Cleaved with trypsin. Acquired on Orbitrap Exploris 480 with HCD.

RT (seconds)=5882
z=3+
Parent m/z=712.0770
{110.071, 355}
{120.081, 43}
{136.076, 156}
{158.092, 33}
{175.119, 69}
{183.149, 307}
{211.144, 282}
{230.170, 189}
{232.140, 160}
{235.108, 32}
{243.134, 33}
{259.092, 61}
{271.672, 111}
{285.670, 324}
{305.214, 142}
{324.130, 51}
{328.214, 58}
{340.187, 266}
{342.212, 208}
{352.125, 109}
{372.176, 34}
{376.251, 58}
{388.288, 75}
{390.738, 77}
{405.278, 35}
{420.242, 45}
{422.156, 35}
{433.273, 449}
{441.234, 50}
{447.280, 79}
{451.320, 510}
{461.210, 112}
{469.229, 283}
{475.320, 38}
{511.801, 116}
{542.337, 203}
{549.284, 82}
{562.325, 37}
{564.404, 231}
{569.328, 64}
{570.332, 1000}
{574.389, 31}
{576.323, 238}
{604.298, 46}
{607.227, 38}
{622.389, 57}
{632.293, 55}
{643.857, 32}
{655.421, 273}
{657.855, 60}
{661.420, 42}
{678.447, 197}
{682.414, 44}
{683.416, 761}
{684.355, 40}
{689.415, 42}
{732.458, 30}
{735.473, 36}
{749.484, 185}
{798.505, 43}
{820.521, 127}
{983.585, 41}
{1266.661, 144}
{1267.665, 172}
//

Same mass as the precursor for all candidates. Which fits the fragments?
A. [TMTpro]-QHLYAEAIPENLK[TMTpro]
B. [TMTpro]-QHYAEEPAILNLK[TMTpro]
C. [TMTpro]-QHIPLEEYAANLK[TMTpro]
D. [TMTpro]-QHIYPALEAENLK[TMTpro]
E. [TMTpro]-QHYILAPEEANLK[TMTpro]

Answer: C
Number of matched b and y ions: 8 for A, 6 for B, 16 for C, 8 for D and 7 for E.

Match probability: 99%
Peak assignments:
110.07 → imm(H)
136.08 → imm(Y)
183.15 → int IP-CO
211.14 → int IP
235.11 → int YA
243.13 → int LE
259.09 → int EE
285.67 → b2++
305.21 → intact tag
340.19 → int PLE
342.21 → b3++
372.18 → int LEE
390.74 → b4++
405.28 → a1
422.16 → int EEY
433.27 → b1
447.28 → b5++
451.32 → y1
469.23 → int PLEE
511.80 → b6++
542.34 → a2
564.40 → y2
570.33 → b2
576.32 → b7++
632.29 → int PLEEY
655.42 → a3
657.86 → b8++
661.42 → y3-NH3
678.45 → y3
683.42 → b3
732.46 → y4-NH3
749.48 → y4
820.52 → y5
983.59 → y6